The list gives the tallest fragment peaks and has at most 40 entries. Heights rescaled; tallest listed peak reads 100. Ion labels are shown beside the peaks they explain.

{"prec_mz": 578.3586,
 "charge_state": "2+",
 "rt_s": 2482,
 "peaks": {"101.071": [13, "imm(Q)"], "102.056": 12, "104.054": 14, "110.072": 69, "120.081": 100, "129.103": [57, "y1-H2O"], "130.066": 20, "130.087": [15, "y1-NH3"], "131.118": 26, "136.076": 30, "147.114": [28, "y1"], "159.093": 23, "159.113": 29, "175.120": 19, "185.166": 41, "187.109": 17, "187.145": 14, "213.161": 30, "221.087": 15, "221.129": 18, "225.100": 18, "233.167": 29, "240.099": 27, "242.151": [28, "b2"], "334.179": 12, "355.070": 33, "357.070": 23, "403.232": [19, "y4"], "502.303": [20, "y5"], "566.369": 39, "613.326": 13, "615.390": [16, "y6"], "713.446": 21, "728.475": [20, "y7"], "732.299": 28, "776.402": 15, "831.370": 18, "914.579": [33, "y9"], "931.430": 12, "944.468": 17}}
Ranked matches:
1. IQSVLIVANAK (confidence 0.99)
Modifications: none; Molecular formula: C52H94N14O15; Mass error: +0.3 ppm; Cleavages seen: 6 of 10; Neutral mass: 1154.703 Da; Residues the ladder does not order: I1-Q2, S3-V4, A8-A10

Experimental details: The biological source of the sample is Saccharomyces cerevisiae. Enzyme: trypsin.